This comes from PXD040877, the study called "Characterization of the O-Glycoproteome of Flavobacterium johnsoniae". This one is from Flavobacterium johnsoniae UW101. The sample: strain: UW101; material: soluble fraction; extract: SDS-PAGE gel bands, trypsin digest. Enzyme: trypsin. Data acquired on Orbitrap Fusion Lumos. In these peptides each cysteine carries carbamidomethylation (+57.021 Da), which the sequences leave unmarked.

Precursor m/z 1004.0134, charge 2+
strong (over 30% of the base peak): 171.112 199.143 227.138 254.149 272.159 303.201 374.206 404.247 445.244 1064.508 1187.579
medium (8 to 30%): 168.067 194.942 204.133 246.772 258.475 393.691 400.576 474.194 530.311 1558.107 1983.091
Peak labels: 204.13 y2, 303.20 y3, 404.25 y4, 171.11 b2, 272.16 b3, 1187.58 b11, 254.15 b3-18
Likeliest peptide: GITLKDDTDEVIGM[+15.9949]VTVGK (90%)
Elemental formula: C85H147N21O32S; Mass error: -5.9 ppm; Backbone bonds with an ion: 6 of 18; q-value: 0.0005; Protein: DNA gyrase subunit A (gyrA, A5FGR8); Protein positions: 691-709; Precursor neutral mass: 2006.012 Da